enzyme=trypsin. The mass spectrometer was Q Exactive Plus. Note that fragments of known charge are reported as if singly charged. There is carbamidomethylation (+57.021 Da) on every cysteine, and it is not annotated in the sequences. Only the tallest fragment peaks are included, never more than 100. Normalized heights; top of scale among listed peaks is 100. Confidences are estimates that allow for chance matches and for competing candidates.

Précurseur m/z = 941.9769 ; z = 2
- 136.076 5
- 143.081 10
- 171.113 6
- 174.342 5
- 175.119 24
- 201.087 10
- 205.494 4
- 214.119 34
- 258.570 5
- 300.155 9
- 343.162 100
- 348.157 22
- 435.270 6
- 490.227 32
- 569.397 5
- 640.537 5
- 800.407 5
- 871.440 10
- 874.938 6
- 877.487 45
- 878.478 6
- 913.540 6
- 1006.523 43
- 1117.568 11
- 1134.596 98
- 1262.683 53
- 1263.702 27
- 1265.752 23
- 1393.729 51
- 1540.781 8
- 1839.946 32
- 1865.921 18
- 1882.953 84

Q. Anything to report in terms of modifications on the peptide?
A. Yes, the following: carbamylation on the N-terminus.

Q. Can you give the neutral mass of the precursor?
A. With 1.00728 as the proton mass, (m/z − 1.00728) × 2 = 1881.939 Da.

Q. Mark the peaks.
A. 143.081 b1, 171.113 internal-GL, 175.119 y1, 201.087 internal-AE, 214.119 b2, 343.162 b3, 348.157 internal-AEF, 435.270 y3, 490.227 b4, 877.487 y8, 1006.523 y9, 1117.568 y10-NH3, 1134.596 y10, 1262.683 y11, 1393.729 y12, 1540.781 y13, 1882.953 p

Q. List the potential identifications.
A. (+43.01)-VAEFMKQEGNTGLFLR [fairly confident]

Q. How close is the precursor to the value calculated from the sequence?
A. The calculated value is m/z 941.9776, and the resulting error is -0.8 ppm.

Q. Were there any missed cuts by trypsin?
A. Yes: after K6 (1 in all).

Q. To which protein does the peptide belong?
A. Fe-S cluster assembly protein sufA (sufA, A0A060HQK9), residues 20 to 35.